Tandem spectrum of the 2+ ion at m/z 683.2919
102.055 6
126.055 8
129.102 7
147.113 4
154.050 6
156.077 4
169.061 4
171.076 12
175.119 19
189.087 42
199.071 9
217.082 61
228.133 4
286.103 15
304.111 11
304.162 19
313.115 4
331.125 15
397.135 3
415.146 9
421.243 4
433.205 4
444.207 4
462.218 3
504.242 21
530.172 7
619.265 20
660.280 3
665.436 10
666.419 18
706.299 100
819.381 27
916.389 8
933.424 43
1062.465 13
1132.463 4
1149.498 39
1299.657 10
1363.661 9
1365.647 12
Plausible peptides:
* SESENLSDAEER - 99%
Formula: C52H84N16O27
Share of listed intensity explained: 82%
Backbone bonds with an ion: 10 of 11
Precursor neutral mass: 1364.569 Da
Ions assigned:
102.055 6 immonium E
126.055 8 ?
129.102 7 ?
147.113 4 ?
154.050 6 ?
156.077 4 ?
169.061 4 ?
171.076 12 ?
175.119 19 y1
189.087 42 a2
199.071 9 b2-H2O
217.082 61 b2
228.133 4 int. NL
286.103 15 b3-H2O
304.111 11 b3
304.162 19 y2
313.115 4 int. SEN-H2O
331.125 15 int. SEN
397.135 3 ?
415.146 9 b4-H2O
421.243 4 ?
433.205 4 y3
444.207 4 int. SENL
462.218 3 ?
504.242 21 y4
530.172 7 b5-NH3
619.265 20 y5
660.280 3 b6
665.436 10 ?
666.419 18 ?
706.299 100 y6
819.381 27 y7
916.389 8 y8-NH3
933.424 43 y8
1062.465 13 y9
1132.463 4 y10-NH3
1149.498 39 y10
1299.657 10 ?
1363.661 9 ?
1365.647 12 ?

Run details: The origin of the sample is Danio rerio. Experimental condition: material: larval heads. Protease: trypsin. The instrument was Q Exactive. Fragment m/z values are singly charged equivalents where a charge could be assigned, and as recorded otherwise.